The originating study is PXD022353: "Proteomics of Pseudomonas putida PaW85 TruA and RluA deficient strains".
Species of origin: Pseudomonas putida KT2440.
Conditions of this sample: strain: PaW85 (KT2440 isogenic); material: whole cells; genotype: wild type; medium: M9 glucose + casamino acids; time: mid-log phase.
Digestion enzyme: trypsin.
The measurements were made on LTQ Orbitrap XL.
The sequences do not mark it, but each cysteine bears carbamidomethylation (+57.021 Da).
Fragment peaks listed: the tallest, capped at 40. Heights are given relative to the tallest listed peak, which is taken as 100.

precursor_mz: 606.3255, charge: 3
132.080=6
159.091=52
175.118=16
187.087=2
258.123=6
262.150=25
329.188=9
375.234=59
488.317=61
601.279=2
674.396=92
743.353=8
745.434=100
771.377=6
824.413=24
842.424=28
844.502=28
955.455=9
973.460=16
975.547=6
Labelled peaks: y1 +R at 175.12, y2 +S at 262.15, y3 +L at 375.23, y4 +L at 488.32, y5 +W at 674.40, y6 +A at 745.43, y7 +V at 844.50, y8 +M at 975.55, b6 at 601.28, b9 +VAA at 842.42, b10 +M at 973.46, y5-NH3^2+ at 329.19, b9-H2O at 824.41, b10-H2O at 955.46, int(AW) at 258.12, Imm-W at 159.09
Rank 1: VGTVEDVAAMVAWLLSR [99%]
Mods: none
Calculated mass: 1815.9553 Da
Intensity explained: 96%
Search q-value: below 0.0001
Species: Pseudomonas putida
Order not fixed by the main ion series: V1-D6, V7-A9